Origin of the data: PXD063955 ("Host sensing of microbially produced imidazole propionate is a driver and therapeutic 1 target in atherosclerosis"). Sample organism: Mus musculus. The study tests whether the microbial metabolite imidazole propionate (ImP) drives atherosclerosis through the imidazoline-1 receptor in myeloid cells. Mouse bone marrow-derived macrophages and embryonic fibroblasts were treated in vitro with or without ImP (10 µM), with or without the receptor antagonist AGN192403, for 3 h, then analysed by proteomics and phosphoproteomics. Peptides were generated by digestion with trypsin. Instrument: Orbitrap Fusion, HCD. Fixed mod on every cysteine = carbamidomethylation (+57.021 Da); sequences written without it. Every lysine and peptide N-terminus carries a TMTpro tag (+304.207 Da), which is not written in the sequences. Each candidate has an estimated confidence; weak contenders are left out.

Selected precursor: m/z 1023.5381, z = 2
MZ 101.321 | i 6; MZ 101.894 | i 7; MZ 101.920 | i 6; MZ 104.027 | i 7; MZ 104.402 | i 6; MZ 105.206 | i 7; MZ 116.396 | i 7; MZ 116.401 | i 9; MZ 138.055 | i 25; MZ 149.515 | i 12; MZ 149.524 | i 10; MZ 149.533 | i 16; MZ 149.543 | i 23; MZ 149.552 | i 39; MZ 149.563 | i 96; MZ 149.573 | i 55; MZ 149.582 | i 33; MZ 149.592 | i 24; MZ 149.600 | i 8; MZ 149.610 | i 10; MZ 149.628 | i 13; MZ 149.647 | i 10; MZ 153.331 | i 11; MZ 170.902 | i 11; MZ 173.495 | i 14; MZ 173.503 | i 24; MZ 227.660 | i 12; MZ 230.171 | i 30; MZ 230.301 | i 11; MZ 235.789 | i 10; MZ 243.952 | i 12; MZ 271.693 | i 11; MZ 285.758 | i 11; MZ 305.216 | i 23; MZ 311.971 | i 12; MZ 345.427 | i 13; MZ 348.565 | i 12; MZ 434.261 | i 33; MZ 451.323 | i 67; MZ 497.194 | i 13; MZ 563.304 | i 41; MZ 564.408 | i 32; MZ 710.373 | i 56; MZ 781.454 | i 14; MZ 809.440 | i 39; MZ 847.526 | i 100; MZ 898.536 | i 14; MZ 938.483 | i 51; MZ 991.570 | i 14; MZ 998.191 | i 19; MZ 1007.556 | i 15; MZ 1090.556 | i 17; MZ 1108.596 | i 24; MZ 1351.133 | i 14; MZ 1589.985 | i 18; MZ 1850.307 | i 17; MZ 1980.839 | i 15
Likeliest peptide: EEFVETCPGELK (very high)
Calculated monoisotopic mass: 2045.0636 Da
Precursor mass error: -1.0 ppm
Explained intensity: 38%
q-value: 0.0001
Source protein: Microtubule-associated protein 2 (Map2, P20357)
Taxon: Mus musculus
Residues whose order the peaks leave open: P8-E10
Explained peaks: {"847.53": "y_5", "451.32": "y_1", "710.37": "b_3", "938.48": "b_5", "563.30": "b_2", "809.44": "b_4", "434.26": "b_1", "564.41": "y_2", "1108.60": "y_7", "305.22": "tag ion", "1007.56": "y_6"}